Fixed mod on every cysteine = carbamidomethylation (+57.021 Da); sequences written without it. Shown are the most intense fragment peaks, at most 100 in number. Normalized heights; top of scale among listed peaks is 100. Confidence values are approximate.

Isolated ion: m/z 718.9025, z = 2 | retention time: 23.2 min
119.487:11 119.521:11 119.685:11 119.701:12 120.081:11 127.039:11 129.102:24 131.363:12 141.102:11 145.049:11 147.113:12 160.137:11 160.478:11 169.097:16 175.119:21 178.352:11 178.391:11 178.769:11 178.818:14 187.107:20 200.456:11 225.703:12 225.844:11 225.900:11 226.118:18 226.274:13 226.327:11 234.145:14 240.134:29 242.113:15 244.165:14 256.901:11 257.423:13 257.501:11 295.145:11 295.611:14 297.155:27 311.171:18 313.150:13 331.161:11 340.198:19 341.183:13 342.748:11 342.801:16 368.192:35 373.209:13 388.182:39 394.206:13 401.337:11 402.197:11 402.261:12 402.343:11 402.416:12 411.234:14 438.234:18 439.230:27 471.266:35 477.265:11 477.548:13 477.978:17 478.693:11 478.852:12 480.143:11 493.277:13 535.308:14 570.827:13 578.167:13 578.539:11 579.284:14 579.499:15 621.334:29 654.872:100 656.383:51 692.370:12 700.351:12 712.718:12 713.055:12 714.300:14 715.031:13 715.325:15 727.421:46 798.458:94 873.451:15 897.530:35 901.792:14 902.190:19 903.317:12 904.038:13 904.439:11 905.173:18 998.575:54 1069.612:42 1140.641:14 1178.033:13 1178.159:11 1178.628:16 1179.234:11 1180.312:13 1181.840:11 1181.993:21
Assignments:
mz,ion
175.119,y_1+ +R
471.266,y_5+
656.383,y_7+ +GK
727.421,y_8+ +A
798.458,y_9+ +A
897.530,y_10+ +V
998.575,y_11+ +T
1069.612,y_12+ +A
535.308,y_12++
1140.641,y_13+ +A
570.827,y_13++
654.872,y_15++ +PA
226.118,b_3+ +GAP
297.155,b_4+ +A
368.192,b_5+ +A
439.230,b_6+ +A
621.334,b_8-H2O+
692.370,b_9-H2O+
340.198,a_5+
411.234,a_6+
240.134,internal APA
311.171,internal APAA
Match: GAPAAATVAAGKPAAGR (near certain)
Mods: none; Chemical formula: C61H105N21O19; Error: +0.6 ppm; Explained intensity: 42%; Protein's organism: Phaffia rhodozyma; Stretches of unproven order: G1-A2, G11-K12, P13-G16

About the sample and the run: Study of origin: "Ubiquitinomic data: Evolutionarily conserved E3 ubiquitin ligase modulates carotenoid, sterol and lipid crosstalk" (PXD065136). The specimen is from Phaffia rhodozyma. The sample: strain: CBS 6938; genotype: wild type; material: cells; time: 12 h culture; extract: K-ε-GG ubiquitin remnant peptide enrichment. The enzyme used for digestion was trypsin. How were the spectra acquired? On Q Exactive HF-X, using HCD.